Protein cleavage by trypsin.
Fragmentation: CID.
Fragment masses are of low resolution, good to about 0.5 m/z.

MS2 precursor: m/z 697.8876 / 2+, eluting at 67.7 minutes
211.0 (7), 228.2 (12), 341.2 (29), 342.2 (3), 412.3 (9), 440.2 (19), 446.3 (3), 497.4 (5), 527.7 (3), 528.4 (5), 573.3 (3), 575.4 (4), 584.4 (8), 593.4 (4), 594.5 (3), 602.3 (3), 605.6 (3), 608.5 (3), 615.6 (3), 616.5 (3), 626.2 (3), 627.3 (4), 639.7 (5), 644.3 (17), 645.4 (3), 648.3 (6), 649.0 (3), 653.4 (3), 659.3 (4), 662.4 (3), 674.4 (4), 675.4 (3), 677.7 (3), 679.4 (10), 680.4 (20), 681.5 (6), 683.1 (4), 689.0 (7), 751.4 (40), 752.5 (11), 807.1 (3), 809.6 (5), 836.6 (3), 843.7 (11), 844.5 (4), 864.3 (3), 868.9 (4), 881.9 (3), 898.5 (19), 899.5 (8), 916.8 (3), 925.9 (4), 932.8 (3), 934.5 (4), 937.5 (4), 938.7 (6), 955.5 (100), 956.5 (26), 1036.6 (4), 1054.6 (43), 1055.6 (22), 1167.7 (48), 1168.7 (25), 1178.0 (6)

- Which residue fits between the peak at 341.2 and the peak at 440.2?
  The residue mass of valine (V) is 99.1, which matches the gap of 99.0.

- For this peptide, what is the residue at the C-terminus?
  Lysine (K).

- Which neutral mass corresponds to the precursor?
  Using (m/z − 1.00728) × 2, the mass is 1393.761 Da.

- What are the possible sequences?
  #1 VQLVGFGTFEVAK [confident, 99%]

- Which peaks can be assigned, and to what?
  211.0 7 unassigned
228.2 12 b2
341.2 29 b3
342.2 3 unassigned
412.3 9 a4
440.2 19 b4
446.3 3 y4
497.4 5 b5
527.7 3 unassigned
528.4 5 unassigned
573.3 3 unassigned
575.4 4 unassigned
584.4 8 y11^2
593.4 4 y5
594.5 3 unassigned
602.3 3 unassigned
605.6 3 unassigned
608.5 3 unassigned
615.6 3 unassigned
616.5 3 unassigned
626.2 3 unassigned
627.3 4 b6-NH3
639.7 5 unassigned
644.3 17 b6
645.4 3 b6 iso1
648.3 6 y12^2
649.0 3 unassigned
653.4 3 unassigned
659.3 4 unassigned
662.4 3 unassigned
674.4 4 unassigned
675.4 3 unassigned
677.7 3 unassigned
679.4 10 unassigned
680.4 20 unassigned
681.5 6 unassigned
683.1 4 unassigned
689.0 7 precursor-H2O^2
751.4 40 y7
752.5 11 y7 iso1
807.1 3 unassigned
809.6 5 unassigned
836.6 3 unassigned
843.7 11 unassigned
844.5 4 unassigned
864.3 3 unassigned
868.9 4 unassigned
881.9 3 unassigned
898.5 19 y8
899.5 8 y8 iso1
916.8 3 unassigned
925.9 4 unassigned
932.8 3 unassigned
934.5 4 unassigned
937.5 4 y9-H2O
938.7 6 unassigned
955.5 100 y9
956.5 26 y9 iso1
1036.6 4 y10-H2O
1054.6 43 y10
1055.6 22 y10 iso1
1167.7 48 y11
1168.7 25 y11 iso1
1178.0 6 unassigned

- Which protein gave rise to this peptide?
  DNA-binding protein HU-beta (SAMN02745229_02834, A0A1M5ZYJ4, Butyrivibrio fibrisolvens), residues 42 to 54.

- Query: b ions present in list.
  b2, b3, b4, b5 and b6.

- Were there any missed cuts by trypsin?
  Missed sites: 0.